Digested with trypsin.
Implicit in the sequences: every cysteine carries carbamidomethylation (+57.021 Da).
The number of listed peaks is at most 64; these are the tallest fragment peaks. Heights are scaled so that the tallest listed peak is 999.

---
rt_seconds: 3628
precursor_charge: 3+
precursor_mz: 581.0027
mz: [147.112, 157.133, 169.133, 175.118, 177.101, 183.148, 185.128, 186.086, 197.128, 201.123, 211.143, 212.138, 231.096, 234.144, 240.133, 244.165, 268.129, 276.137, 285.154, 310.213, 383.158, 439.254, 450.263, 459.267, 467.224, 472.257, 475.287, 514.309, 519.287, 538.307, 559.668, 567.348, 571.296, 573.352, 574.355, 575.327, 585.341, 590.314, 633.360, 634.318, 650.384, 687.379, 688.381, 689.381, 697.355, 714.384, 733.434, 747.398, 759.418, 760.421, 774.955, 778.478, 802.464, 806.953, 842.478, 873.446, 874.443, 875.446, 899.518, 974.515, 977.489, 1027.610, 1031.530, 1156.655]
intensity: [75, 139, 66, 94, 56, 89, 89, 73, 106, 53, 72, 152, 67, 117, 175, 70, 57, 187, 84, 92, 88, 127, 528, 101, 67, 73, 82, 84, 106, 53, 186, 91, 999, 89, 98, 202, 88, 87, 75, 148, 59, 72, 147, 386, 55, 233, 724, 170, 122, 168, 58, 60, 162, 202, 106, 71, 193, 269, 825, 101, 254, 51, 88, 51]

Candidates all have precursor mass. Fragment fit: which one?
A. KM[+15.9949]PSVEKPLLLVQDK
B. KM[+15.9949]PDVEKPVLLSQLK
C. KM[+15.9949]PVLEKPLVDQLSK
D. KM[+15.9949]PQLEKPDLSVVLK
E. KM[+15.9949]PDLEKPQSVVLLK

Answer C: KM[+15.9949]PVLEKPLVDQLSK.

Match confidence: very strong, 99%
Matched peaks: 147.112 is y1 | 169.133 is PV-CO internal | 183.148 is PL-CO internal | 197.128 is PV internal | 201.123 is LS internal | 211.143 is PL internal | 212.138 is b2-CH4SO | 234.144 is y2 | 276.137 is b2 | 310.213 is PVL internal | 439.254 is PVLE internal | 450.263 is y8²⁺ | 472.257 is b4 | 475.287 is y4 | 514.309 is y9²⁺ | 559.668 is parent-CH4SO³⁺ | 567.348 is PVLEK internal | 575.327 is parent-NH3³⁺ | 585.341 is b5 | 590.314 is y5 | 650.384 is b6-CH4SO | 689.381 is y6 | 697.355 is b6-NH3 | 714.384 is b6 | 733.434 is y13²⁺ | 774.955 is y14-CH4SO²⁺ | 778.478 is b7-CH4SO | 802.464 is y7 | 806.953 is y14²⁺ | 842.478 is b7 | 899.518 is y8 | 1027.610 is y9 | 1156.655 is y10